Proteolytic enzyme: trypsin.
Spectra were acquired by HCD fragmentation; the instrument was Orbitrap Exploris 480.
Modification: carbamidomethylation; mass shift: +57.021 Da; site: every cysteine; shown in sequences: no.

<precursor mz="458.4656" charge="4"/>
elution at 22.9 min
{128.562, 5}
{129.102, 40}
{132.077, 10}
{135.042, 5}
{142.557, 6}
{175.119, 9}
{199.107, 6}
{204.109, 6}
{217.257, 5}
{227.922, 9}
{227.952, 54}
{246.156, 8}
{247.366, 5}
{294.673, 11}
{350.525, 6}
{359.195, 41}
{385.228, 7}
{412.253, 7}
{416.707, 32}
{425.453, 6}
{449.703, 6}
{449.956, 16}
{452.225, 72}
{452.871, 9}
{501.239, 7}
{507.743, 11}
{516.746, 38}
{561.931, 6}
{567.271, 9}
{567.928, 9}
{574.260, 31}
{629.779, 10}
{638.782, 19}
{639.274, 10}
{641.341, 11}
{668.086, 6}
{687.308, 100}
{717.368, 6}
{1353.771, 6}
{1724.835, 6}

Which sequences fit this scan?
NQSKPEDEADEWARR (99%)

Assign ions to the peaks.
175.119 y1
294.673 y4^2
359.195 y5^2
385.228 y3-NH3
416.707 y6^2
452.225 y7^2
501.239 y12^3
507.743 y8-H2O^2
516.746 y8^2
574.260 y9^2
629.779 y10-H2O^2
638.782 y10^2
687.308 y11^2

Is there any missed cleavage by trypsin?
The sequence shows 1: after R14.

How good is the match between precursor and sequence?
theoretical_mz=458.4646; error=+2.2 ppm.

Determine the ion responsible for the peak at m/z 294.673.
Identity of m/z 294.673: y4^2 - the last 4 residues (WARR), charge 2+.